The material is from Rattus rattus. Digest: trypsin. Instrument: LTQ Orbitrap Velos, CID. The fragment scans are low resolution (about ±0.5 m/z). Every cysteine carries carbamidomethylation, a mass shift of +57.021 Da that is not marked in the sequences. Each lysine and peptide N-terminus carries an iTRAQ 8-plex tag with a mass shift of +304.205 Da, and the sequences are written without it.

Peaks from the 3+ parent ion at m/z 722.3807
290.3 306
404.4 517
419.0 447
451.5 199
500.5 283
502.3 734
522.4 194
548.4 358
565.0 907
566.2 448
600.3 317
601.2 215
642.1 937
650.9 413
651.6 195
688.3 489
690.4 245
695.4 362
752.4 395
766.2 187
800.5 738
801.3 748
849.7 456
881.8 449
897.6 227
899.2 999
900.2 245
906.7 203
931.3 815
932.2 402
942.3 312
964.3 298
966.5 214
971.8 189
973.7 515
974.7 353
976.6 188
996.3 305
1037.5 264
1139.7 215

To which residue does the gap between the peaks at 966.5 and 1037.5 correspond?
The gap comes to 71.0. The residue that fits is alanine (A), residue mass 71.0.

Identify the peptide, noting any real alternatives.
#1 VKYEATIADM[Oxidation]EDR: firm

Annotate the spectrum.
y2 +DR at 290.3, y6 at 752.4, y8 +TI at 966.5, y9 +A at 1037.5, y12²⁺ +KYE at 881.8, b1 +V at 404.4, b3²⁺ +KY at 500.5, b4²⁺ +E at 565.0, b6²⁺ +AT at 650.9, b9²⁺ +IAD at 800.5, b12²⁺ +M[Oxidation]ED at 996.3, a3 at 971.8, b2²⁺ or y3 at 419.0

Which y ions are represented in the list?
y2, y6, y8, y9 and y12.